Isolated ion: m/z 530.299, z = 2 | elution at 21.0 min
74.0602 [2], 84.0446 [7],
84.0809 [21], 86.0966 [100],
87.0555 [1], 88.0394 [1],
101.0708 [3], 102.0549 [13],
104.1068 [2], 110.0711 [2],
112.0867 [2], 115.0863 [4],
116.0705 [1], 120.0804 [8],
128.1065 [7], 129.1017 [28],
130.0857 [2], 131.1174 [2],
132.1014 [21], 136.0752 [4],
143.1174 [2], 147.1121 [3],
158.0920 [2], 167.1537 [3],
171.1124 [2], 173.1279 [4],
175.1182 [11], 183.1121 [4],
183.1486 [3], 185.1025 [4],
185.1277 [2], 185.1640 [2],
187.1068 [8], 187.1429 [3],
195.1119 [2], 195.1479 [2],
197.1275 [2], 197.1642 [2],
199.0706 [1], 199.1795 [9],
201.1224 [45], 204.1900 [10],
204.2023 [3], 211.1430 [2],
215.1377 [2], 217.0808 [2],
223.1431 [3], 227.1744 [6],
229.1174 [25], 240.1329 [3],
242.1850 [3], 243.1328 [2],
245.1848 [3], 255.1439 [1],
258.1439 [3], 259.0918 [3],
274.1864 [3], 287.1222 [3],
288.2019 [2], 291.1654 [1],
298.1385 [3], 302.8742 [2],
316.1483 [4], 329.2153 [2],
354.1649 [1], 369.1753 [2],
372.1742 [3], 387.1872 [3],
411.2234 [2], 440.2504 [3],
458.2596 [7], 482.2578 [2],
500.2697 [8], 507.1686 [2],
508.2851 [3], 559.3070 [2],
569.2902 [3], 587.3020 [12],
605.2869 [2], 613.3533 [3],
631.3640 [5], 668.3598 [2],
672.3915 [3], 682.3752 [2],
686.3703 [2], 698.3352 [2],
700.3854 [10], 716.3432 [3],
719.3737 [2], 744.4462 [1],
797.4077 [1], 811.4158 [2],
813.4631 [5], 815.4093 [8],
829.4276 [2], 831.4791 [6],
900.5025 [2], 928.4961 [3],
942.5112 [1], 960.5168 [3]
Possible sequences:
1) VESLKEELI: 50%
2) VESLKEELL: 50%
Neutral mass: 1058.583 Da
Interpreted peaks (best match):
84.04: immonium E-H2O
84.08: immonium K-NH3
86.10: immonium L/I
102.05: immonium E
132.10: y1
199.07: ES-H2O internal
201.12: a2
215.14: EL-CO internal
217.08: ES internal
227.17: y2-H2O
229.12: b2
240.13: KE-H2O internal
242.19: LK internal
243.13: EL internal
245.18: y2
258.14: KE internal
259.09: EE internal
298.14: b3-H2O
316.15: b3
329.22: SLK internal
354.16: EEL-H2O internal
369.18: KEE-H2O internal
372.17: EEL internal
387.19: KEE internal
411.22: b4-H2O
458.26: ESLK internal
500.27: LKEE internal
613.35: y5-H2O
631.36: y5
668.36: b6-H2O
686.37: b6
744.45: y6
797.41: b7-H2O
813.46: y7-H2O
815.41: b7
831.48: y7
900.50: a8
928.50: b8
942.51: y8-H2O
960.52: y8

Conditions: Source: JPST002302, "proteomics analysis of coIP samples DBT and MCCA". The sample derives from Mus musculus. Peptides were generated by digestion with trypsin. The instrument in this experiment was Q Exactive; ions were fragmented by HCD.